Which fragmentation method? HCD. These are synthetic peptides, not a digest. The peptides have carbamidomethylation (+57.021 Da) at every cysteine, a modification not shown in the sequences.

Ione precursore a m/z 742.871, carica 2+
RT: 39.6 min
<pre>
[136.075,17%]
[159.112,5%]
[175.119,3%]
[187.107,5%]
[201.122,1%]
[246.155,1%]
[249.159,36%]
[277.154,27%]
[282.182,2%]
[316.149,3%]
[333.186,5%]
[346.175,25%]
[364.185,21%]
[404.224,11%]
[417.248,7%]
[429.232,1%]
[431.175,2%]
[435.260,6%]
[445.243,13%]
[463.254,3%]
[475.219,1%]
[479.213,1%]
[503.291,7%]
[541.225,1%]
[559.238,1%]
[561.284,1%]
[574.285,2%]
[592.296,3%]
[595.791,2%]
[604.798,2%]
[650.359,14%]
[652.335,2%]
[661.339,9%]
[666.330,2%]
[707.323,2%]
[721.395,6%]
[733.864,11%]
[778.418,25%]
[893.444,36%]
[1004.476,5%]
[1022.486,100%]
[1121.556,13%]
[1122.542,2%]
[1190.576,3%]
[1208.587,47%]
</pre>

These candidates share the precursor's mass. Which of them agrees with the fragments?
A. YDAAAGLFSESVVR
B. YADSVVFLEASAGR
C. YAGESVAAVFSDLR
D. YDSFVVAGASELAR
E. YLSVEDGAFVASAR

Answer: E

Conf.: 0.99
Fragment annotation: 136.075 is Y immonium, 159.112 is int(SV-CO), 175.119 is y1, 187.107 is int(SV), 201.122 is int(LS), 246.155 is y2, 249.159 is a2, 277.154 is b2, 316.149 is int(SVE), 333.186 is y3, 346.175 is b3-H2O, 364.185 is b3, 404.224 is y4, 429.232 is int(LSVE), 431.175 is int(SVED), 435.260 is a4, 445.243 is b4-H2O, 463.254 is b4, 503.291 is y5, 561.284 is y11++, 574.285 is b5-H2O, 592.296 is b5, 595.791 is y12-H2O++, 604.798 is y12++, 650.359 is y6, 652.335 is y13-H2O++, 661.339 is y13++, 707.323 is b6, 721.395 is y7, 733.864 is p-H2O++, 778.418 is y8, 893.444 is y9, 1004.476 is y10-H2O, 1022.486 is y10, 1121.556 is y11, 1190.576 is y12-H2O, 1208.587 is y12